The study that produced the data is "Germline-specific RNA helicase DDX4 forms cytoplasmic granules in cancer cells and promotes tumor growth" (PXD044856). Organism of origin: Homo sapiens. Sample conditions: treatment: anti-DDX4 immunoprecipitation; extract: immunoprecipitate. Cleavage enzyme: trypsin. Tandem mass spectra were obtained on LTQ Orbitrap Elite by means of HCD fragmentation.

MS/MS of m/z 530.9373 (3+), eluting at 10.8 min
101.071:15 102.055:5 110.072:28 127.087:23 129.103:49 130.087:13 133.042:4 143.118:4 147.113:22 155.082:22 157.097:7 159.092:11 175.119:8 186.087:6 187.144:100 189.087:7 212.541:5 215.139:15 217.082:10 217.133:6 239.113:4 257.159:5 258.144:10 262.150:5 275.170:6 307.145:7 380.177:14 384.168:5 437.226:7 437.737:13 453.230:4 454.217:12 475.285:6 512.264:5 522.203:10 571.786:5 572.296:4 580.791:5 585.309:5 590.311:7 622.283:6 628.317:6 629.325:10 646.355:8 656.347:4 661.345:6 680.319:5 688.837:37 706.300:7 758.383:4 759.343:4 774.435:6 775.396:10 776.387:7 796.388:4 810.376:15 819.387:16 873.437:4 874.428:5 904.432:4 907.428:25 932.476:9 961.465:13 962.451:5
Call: TLSEEQEKANSVQK
Assignment confidence: fairly confident
Other possibilities: none
Elemental formula: C65H111N19O27; Calculated mass: 1589.7897 Da; Matched intensity: 44%; Cleavages seen: 6 of 13; From protein: Pericentrin (PCNT, O95613); Species: Homo sapiens; Order not shown by the fragments: T1-L2, S3-E4, E5-E7, A9-V12
Fragment matches: 101.071 (immonium Q) | 102.055 (immonium E) | 129.103 (y1-H2O) | 130.087 (y1-NH3) | 147.113 (y1) | 187.144 (a2) | 215.139 (b2) | 257.159 (y2-H2O) | 258.144 (y2-NH3) | 275.170 (y2) | 571.786 (y10-H2O(2+)) | 572.296 (y10-NH3(2+)) | 580.791 (y10(2+)) | 629.325 (y6-NH3) | 646.355 (y6) | 680.319 (y12-NH3(2+)) | 688.837 (y12(2+)) | 774.435 (y7)